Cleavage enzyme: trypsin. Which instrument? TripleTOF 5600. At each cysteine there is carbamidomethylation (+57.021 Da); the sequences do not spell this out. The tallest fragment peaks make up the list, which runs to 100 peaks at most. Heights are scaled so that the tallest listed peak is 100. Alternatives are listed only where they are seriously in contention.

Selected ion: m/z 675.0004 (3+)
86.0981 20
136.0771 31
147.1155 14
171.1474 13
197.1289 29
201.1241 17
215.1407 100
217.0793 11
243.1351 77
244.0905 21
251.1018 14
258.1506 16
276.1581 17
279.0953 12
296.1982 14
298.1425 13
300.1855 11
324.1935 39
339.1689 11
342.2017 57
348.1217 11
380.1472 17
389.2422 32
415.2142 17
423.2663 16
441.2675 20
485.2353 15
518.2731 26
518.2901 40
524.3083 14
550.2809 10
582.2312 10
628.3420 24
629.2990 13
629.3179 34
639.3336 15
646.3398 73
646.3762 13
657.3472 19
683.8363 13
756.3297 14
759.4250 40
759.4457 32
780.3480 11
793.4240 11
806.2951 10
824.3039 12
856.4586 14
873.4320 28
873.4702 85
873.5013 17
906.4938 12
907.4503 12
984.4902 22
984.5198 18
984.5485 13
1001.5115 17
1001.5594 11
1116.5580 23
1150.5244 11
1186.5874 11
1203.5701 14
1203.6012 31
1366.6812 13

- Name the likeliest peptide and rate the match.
  EIVVTDYSDQNLQELEK, 99%

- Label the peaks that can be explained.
  y1 = 147.1155 | y2 = 276.1581 | y3 = 389.2422 | y4 = 518.2901 | y5 = 646.3398 | y6 = 759.4250 | y7 = 873.4702 | y8 = 1001.5115 | y9 = 1116.5580 | y10 = 1203.5701 | y11 2+ = 683.8363 | b2 = 243.1351 | b3 = 342.2017 | b4 = 441.2675 | b6 = 657.3472 | b8 = 907.4503 | b10 = 1150.5244 | y5-H2O = 628.3420 | y5-NH3 = 629.3179 | y8-NH3 = 984.4902 | b3-H2O = 324.1935 | b4-H2O = 423.2663 | b5-H2O = 524.3083 | b6-H2O = 639.3336 | a2 = 215.1407 | internal VT = 201.1241 | internal YS = 251.1018 | internal TDY = 380.1472 | internal NLQE = 485.2353 | imm L/I = 86.0981 | imm Y = 136.0771

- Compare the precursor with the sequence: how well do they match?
  The theoretical m/z is 675.0004, which gives an error of 0.0 ppm.

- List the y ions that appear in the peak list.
  y1, y2, y3, y4, y5, y6, y7, y8, y9, y10 and y11.

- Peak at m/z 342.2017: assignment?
  Identity of m/z 342.2017: b3 - the first 3 residues (EIV), charge 1+.